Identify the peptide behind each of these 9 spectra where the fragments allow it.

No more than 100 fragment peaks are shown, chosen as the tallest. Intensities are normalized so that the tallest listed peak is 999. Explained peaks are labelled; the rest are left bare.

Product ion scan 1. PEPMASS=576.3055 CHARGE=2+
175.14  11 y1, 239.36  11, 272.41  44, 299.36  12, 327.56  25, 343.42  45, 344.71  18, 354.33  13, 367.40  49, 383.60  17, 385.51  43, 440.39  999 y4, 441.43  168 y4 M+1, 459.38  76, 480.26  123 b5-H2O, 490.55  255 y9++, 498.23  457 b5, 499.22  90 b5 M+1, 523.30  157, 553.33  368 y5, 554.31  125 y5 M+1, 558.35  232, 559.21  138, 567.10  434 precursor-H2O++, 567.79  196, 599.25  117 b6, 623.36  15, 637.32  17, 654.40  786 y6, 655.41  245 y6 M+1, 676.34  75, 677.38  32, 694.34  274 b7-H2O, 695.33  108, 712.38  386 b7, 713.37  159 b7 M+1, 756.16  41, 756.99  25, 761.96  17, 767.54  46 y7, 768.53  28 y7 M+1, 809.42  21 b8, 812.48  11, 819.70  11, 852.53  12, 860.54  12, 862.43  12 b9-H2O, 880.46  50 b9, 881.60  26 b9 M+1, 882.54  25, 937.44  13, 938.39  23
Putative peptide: N[Deamidated]GPDLTLPAPR, probability 0.99
Mods: deamidation on N1 | Monoisotopic mass: 1150.5982 Da | Intensity explained: 77% | Cleavages seen: 8 of 10 | Observed mass: 1150.596 Da

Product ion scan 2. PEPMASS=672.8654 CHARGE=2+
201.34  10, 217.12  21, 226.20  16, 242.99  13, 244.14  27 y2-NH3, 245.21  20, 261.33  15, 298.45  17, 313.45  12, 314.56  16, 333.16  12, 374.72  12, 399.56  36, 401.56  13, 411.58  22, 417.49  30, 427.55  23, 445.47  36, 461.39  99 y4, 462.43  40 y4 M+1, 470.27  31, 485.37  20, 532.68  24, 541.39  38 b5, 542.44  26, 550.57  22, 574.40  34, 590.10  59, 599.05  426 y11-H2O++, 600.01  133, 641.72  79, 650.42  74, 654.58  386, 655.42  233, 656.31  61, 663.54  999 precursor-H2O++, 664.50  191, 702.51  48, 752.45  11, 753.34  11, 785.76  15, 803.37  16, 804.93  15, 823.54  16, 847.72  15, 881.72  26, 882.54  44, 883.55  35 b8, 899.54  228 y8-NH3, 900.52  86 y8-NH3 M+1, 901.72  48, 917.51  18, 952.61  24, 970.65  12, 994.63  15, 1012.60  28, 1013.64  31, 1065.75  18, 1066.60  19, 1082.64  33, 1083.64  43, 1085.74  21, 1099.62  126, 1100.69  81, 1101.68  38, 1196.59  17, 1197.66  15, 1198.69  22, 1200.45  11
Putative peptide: EIGKINIDAENK isolated at M+1, probability 0.85
Mods: none | Monoisotopic mass: 1342.7092 Da | Intensity explained: 44% | Cleavages seen: 2 of 11 | Observed mass: 1343.716 Da (M+1 peak)

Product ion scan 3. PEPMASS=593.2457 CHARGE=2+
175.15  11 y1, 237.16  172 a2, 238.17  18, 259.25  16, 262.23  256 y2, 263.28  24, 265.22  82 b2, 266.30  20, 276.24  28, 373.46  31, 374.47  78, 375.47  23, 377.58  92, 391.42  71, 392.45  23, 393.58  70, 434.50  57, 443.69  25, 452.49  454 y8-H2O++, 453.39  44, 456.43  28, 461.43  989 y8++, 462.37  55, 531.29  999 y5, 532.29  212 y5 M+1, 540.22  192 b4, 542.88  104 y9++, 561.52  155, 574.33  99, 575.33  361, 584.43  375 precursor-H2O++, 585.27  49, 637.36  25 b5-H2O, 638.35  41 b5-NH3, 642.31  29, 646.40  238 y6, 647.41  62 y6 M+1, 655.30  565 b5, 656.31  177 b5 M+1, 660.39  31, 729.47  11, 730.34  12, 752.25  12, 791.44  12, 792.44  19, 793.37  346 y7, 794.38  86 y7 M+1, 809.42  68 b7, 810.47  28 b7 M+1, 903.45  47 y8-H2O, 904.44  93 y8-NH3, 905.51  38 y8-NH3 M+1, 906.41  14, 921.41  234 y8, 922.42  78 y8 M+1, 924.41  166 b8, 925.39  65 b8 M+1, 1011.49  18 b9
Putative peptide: TYQM[Oxidation]DPGN[Deamidated]SR, probability 0.99
Mods: oxidation on M4 and deamidation on N8 | Monoisotopic mass: 1184.4768 Da | Intensity explained: 80% | Cleavages seen: 8 of 9 | Observed mass: 1184.477 Da

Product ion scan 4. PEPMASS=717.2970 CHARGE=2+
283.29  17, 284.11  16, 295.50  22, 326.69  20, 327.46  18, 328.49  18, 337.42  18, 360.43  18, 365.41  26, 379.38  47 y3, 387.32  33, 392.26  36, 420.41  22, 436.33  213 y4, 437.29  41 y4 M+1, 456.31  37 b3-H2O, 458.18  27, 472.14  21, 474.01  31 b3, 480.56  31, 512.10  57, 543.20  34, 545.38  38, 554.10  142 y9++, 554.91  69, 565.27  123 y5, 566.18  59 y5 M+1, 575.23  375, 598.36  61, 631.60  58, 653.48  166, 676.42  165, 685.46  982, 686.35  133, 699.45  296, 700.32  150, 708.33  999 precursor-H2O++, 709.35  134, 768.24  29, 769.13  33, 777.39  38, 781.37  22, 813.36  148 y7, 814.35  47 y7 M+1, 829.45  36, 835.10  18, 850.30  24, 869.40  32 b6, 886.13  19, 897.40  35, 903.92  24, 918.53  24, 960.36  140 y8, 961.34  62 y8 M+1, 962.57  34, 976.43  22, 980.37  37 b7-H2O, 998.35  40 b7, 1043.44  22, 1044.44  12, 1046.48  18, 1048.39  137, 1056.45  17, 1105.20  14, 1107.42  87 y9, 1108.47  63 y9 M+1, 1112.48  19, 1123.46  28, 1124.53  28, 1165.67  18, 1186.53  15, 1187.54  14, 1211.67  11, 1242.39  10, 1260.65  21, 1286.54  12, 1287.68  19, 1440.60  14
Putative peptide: M[Dioxidation]YFM[Oxidation]TFEGGFR, probability 0.90
Mods: dioxidation on M1 and oxidation on M4 | Monoisotopic mass: 1432.5792 Da | Intensity explained: 38% | Cleavages seen: 6 of 10 | Observed mass: 1432.579 Da

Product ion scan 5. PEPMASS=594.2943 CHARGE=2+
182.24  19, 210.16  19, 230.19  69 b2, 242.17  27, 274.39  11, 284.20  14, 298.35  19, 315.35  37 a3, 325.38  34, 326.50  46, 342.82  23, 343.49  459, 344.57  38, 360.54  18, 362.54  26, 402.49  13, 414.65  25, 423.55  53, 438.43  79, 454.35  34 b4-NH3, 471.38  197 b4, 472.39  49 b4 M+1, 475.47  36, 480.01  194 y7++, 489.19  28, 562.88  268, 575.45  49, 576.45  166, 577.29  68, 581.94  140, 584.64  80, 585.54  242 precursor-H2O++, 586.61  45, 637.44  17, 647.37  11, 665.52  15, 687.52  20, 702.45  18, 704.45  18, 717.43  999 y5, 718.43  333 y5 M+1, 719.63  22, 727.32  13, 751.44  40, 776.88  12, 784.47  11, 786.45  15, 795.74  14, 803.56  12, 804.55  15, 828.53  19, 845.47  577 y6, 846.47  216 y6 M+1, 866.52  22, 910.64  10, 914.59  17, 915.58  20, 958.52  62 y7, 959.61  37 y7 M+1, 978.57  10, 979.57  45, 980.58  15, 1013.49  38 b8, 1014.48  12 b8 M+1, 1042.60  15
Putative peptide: NDIQPW[Dioxidation]QVR, probability 0.90
Mods: dioxidation on W6 | Monoisotopic mass: 1186.5731 Da | Intensity explained: 58% | Cleavages seen: 4 of 8 | Observed mass: 1186.574 Da

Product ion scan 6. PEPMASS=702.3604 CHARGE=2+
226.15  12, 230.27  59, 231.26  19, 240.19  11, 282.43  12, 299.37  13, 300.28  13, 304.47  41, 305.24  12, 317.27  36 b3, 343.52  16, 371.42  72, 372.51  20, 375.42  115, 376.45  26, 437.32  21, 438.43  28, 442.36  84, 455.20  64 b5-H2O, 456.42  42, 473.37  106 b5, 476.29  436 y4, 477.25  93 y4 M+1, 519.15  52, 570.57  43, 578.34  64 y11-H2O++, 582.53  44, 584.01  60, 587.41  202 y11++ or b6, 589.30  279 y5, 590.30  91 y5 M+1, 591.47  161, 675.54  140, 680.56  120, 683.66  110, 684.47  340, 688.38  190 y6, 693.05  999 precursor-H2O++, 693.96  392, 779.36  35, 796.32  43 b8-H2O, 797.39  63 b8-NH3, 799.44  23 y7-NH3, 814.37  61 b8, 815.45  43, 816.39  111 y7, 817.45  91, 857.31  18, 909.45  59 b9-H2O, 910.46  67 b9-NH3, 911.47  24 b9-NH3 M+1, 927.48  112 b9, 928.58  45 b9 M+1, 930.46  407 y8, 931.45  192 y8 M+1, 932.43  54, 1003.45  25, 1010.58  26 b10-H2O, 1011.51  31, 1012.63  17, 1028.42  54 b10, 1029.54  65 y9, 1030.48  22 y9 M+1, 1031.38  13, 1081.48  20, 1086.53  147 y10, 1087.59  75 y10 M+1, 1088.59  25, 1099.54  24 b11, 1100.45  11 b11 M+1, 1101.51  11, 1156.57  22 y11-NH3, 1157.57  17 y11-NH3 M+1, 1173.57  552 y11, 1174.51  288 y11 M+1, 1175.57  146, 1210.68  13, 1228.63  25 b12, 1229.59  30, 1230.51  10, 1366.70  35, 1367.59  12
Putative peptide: TQSGVNQVLTAER isolated at M+1, probability 0.50; else TQSGVN[Deamidated]QVLTAER, probability 0.25; else TQSGVNQ[Deamidated]VLTAER, probability 0.15
Observed mass: 1402.706 Da (M+1 peak)

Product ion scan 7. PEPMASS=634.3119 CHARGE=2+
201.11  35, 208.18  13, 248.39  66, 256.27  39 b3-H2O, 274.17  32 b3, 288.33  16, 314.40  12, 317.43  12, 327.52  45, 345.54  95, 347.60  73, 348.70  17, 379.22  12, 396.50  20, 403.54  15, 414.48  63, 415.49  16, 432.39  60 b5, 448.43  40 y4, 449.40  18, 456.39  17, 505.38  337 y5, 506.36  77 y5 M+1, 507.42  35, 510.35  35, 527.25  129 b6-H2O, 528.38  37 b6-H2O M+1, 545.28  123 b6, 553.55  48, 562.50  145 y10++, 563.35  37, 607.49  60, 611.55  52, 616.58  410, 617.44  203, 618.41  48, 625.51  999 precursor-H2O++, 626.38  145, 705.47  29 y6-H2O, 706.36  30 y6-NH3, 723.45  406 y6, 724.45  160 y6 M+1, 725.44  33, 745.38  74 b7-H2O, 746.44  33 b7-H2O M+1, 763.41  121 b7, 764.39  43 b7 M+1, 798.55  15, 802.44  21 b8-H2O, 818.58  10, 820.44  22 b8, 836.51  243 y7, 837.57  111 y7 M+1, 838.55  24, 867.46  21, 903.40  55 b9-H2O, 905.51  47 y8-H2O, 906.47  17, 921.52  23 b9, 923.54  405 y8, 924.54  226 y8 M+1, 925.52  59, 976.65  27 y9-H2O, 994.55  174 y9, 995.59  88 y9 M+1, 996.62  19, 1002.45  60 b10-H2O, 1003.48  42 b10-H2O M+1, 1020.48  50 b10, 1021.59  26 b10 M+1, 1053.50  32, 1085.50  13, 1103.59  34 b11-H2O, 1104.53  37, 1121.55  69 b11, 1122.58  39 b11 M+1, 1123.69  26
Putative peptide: GSEASLW[Dioxidation]GTVTK, probability 0.90
Mods: dioxidation on W7 | Monoisotopic mass: 1266.6092 Da | Intensity explained: 71% | Cleavages seen: 10 of 11 | Observed mass: 1266.609 Da

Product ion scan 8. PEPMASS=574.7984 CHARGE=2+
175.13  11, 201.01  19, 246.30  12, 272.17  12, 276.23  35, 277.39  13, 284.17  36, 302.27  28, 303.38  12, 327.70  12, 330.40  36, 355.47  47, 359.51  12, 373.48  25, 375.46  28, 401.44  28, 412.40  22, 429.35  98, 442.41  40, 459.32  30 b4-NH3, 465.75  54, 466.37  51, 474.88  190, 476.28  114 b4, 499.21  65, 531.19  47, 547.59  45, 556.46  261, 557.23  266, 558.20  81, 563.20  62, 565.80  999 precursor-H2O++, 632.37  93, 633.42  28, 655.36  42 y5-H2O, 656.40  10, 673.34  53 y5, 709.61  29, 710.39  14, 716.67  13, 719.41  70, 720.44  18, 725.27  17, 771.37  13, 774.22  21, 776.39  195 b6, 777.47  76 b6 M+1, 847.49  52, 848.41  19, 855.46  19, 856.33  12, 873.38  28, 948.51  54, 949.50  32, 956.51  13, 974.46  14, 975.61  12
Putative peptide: FQSIYHPTR, probability 0.90
Mods: none | Monoisotopic mass: 1147.5774 Da | Intensity explained: 40% | Cleavages seen: 2 of 8 | Observed mass: 1147.582 Da

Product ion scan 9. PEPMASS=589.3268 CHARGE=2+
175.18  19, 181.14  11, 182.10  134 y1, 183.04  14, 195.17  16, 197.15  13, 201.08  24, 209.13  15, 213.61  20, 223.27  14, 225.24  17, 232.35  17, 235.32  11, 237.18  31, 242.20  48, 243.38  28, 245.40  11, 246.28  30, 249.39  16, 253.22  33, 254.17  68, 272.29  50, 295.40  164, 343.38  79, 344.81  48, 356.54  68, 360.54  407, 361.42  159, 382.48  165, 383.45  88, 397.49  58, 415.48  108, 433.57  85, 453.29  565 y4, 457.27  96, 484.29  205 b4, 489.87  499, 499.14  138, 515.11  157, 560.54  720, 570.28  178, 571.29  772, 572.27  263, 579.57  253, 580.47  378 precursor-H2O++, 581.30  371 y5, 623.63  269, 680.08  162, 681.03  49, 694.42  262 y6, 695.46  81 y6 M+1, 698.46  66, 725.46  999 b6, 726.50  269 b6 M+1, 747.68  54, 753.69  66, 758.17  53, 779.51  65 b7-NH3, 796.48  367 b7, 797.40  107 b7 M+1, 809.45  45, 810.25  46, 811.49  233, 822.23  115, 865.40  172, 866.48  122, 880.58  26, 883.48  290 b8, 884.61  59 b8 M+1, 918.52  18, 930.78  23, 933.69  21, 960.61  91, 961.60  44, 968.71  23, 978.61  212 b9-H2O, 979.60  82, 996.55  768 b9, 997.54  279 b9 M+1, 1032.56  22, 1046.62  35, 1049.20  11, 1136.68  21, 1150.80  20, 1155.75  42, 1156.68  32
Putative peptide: ELLQLQASLY, probability 0.99
Mods: none | Monoisotopic mass: 1176.6390 Da | Intensity explained: 44% | Cleavages seen: 6 of 9 | Observed mass: 1176.639 Da

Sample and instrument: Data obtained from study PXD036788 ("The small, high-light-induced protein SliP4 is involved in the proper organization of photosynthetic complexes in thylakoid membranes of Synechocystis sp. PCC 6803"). The biological material was derived from Synechocystis sp. PCC 6803. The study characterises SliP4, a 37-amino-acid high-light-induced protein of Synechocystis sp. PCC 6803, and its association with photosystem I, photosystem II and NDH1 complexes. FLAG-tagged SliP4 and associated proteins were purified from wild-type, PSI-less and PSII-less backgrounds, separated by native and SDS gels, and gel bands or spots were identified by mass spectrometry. Peptides were generated by digestion with trypsin. Recorded on LTQ Orbitrap Velos. Expect fragment mass errors of up to 0.5 m/z.